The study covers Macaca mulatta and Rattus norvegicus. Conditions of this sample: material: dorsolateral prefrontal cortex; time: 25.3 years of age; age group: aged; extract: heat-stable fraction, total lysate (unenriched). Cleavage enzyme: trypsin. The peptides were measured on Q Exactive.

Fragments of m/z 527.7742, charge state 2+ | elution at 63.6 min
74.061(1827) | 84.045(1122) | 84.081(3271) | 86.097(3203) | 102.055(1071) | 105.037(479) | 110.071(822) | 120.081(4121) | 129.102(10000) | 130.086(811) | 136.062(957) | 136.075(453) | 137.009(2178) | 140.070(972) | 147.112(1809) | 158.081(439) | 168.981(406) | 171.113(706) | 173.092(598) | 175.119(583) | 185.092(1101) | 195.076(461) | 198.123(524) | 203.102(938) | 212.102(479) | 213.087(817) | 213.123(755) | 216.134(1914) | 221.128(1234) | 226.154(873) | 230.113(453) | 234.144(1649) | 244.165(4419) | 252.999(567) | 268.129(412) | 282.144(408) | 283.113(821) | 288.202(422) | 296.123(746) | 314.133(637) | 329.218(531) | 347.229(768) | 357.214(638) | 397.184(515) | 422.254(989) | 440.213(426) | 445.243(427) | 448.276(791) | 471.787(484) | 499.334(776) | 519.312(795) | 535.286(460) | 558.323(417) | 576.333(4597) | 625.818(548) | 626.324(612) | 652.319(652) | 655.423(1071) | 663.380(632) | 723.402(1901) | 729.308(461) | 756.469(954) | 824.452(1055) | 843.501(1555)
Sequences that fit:
  ETTFGATLSK (very high, 99%)
Mods: none
From protein: Oligodendrocyte-myelin glycoprotein (OMG, F7GZA4)
Location: 311-320
Species: Macaca mulatta
Interpreted peaks: imm. T (74.061), imm. E-H2O (84.045), imm. K-NH3 (84.081), imm. L/I (86.097), a1 (102.055), imm. F (120.081), y1-H2O (129.102), y1-NH3 (130.086), y1 (147.112), a2 (203.102), int GAT-H2O (212.102), b2-H2O (213.087), y2-H2O (216.134), int GAT (230.113), y2 (234.144), b3-H2O (314.133), y3-H2O (329.218), y3 (347.229), y4 (448.276), y5 (519.312), y6-H2O (558.323), y6 (576.333), y7 (723.402), y8 (824.452)